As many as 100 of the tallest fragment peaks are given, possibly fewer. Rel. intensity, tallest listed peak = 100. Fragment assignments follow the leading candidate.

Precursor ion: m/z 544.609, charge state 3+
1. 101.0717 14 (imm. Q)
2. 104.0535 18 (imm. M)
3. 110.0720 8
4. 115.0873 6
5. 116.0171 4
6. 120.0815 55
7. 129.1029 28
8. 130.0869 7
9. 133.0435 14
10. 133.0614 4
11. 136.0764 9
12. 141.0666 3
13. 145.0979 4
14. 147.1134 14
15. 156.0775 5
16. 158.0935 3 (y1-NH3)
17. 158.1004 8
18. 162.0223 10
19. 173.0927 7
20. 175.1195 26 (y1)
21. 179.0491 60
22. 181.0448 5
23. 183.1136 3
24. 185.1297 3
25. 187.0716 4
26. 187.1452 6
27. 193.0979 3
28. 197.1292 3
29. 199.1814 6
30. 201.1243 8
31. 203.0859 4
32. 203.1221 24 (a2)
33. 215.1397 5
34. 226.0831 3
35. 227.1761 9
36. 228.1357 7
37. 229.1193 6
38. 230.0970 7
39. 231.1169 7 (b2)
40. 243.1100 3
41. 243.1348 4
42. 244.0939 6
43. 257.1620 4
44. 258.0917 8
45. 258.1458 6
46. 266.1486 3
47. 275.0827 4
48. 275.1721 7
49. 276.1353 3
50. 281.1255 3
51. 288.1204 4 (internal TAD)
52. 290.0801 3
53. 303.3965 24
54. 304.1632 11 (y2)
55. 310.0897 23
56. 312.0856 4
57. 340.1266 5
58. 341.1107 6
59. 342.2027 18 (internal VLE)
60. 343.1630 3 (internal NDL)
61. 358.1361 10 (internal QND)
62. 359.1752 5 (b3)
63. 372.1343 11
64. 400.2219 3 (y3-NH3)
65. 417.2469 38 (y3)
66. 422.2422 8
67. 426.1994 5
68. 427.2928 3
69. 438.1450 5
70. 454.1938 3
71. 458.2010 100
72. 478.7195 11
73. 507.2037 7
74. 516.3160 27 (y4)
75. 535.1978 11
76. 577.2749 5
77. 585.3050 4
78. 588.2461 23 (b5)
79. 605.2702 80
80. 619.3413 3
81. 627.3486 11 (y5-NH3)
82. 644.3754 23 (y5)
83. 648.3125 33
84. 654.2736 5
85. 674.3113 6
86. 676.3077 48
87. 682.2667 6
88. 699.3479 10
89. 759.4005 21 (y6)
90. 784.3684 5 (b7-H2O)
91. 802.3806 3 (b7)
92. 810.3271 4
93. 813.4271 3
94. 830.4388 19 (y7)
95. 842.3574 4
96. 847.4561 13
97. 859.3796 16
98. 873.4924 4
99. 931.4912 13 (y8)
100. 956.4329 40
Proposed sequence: MVQNDLTADQVLER [0.99]
Modified residues: none | Formula: C67H114N20O25S | Theoretical neutral mass: 1630.7985 Da | Matched intensity: 27% | Bond coverage: 11 of 13 | Observed mass: 1630.805 Da

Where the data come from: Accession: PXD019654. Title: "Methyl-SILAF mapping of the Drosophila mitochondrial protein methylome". The sample was prepared from Drosophila melanogaster. The protease used was trypsin. Fragmentation technique: HCD.